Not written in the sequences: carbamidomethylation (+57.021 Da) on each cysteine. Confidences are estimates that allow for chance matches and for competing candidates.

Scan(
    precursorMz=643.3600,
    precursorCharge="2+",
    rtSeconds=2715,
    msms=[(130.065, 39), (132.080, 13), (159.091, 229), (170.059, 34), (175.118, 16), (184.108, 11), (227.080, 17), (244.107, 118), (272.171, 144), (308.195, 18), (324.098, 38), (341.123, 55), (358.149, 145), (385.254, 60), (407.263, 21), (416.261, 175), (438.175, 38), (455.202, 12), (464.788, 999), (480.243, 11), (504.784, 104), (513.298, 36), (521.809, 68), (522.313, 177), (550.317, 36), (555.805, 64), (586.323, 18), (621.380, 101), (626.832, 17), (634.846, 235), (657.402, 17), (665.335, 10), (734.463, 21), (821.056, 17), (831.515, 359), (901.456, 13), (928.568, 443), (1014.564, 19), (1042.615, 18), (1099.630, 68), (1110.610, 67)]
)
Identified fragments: 175.118 = y1 +R; 272.171 = y2 +P; 385.254 = y3 +I; 522.313 = y4 +H; 621.380 = y5 +V; 734.463 = y6 +I; 831.515 = y7 +P; 416.261 = y7 2+; 928.568 = y8 +P; 464.788 = y8 2+; 1042.615 = y9 +N; 521.809 = y9 2+; 1099.630 = y10 +G; 550.317 = y10 2+; 244.107 = b2 +WG; 358.149 = b3 +N; 455.202 = b4 +P; 665.335 = b6 +PI; 901.456 = b8 +VH; 513.298 = y9-NH3 2+; 341.123 = b3-NH3; 438.175 = b4-NH3; 634.846 = precursor-NH3 2+; 308.195 = internal PPI; 407.263 = internal PPIV; 657.402 = internal PPIVHI; 159.091 = Imm-W
Proposed peptides:
  WGNPPIVHIPR: confident, 99%
Calculated mass: 1284.7091 Da | Precursor error: -2.9 ppm | Matched intensity: 89% | Measured neutral mass: 1284.705 Da | Residues the ladder does not order: none

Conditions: The sample analysed here came from Homo sapiens. Tandem mass spectra were obtained by HCD.